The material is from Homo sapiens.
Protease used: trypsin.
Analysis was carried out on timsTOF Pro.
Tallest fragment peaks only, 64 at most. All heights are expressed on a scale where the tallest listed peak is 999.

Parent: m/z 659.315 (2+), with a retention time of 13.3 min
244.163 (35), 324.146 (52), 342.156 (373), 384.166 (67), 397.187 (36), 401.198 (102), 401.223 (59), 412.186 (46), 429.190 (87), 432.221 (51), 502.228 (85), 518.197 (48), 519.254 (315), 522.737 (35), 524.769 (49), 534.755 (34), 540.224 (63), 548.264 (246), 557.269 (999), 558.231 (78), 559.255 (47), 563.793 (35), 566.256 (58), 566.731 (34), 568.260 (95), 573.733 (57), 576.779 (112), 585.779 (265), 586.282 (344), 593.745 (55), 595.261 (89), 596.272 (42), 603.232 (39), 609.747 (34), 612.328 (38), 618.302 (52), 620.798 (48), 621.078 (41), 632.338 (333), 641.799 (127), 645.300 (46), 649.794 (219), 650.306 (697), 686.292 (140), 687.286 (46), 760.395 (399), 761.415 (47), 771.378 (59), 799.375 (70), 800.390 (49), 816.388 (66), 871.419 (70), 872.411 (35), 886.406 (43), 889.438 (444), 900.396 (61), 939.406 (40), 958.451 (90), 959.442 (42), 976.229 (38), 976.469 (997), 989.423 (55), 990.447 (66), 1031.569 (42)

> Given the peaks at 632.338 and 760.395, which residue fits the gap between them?
The residue matching the gap of 128.057 is glutamine (Q), residue mass 128.059.

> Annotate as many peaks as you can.
432.221: y3, 519.254: y4, 632.338: y5, 760.395: y6, 889.438: y7, 976.469: y8, 557.269: y9^2, 585.779: y10^2, 342.156: b3, 429.190: b4, 558.231: b5, 686.292: b6, 799.375: b7, 886.406: b8, 502.228: y4-NH3, 872.411: y7-NH3, 958.451: y8-H2O, 959.442: y8-NH3, 548.264: y9-H2O^2, 576.779: y10-H2O^2, 324.146: b3-H2O, 540.224: b5-H2O, 771.378: a7, 650.306: p-H2O^2, 586.282: y10^2 13C

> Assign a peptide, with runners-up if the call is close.
FGHSEQISQER (99%)

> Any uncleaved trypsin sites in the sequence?
The peptide contains none.

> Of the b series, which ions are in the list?
b3, b4, b5, b6, b7 and b8.

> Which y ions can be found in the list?
y3, y4, y5, y6, y7, y8, y9 and y10.

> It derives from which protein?
Transmembrane protein 106B (TMEM106B, Q9NUM4), residues 237 to 247.